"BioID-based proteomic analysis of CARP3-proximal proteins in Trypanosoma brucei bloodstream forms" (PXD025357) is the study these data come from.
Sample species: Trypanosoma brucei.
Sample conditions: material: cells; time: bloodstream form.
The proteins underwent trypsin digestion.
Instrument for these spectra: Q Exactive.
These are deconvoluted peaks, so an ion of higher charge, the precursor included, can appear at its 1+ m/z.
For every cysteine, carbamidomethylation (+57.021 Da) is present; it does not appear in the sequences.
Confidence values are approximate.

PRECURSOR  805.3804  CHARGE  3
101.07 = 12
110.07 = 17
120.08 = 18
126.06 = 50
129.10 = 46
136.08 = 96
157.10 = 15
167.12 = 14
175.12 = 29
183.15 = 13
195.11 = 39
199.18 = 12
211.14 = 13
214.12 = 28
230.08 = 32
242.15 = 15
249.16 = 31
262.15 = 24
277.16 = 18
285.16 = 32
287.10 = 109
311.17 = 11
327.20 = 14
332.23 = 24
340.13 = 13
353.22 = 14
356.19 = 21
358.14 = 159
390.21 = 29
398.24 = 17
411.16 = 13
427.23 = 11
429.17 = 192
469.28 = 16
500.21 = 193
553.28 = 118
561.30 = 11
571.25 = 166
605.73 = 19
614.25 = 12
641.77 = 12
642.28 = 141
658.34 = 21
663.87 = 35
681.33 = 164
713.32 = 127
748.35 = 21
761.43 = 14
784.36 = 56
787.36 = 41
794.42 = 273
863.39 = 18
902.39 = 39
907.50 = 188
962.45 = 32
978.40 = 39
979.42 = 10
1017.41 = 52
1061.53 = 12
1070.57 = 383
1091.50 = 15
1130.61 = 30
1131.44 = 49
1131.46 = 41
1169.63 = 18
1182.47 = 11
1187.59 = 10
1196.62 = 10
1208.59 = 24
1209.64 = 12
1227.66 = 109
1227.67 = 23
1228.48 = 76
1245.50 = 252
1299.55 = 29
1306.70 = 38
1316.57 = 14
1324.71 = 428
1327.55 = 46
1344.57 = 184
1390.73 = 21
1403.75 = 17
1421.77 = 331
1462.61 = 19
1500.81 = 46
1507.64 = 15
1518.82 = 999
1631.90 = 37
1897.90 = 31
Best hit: GVERDTEDDNNVYILQYQSR
ID confidence: 0.99
Modifications: none
Mass error: +2.0 ppm
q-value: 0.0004
Source protein: Uncharacterized protein (Tb09.160.2130, Q38FI0)
Neutral mass: 2413.119 Da
Order not shown by the fragments: G1-V2, E3-E7
Peak identities:
101.07: Q immonium
129.10: a2+
136.08: Y immonium
157.10: b2+
175.12: y1+
262.15: y2+
390.21: y3+
500.21: b9-H2O++
553.28: y4+
614.25: b11-H2O++
681.33: y5+
787.36: b7+
794.42: y6+
902.39: b8+
907.50: y7+
1017.41: b9+
1070.57: y8+
1131.46: b10+
1169.63: y9+
1228.48: b11-NH3+
1245.50: b11+
1316.57: a12+
1327.55: b12-NH3+
1344.57: b12+
1507.64: b13+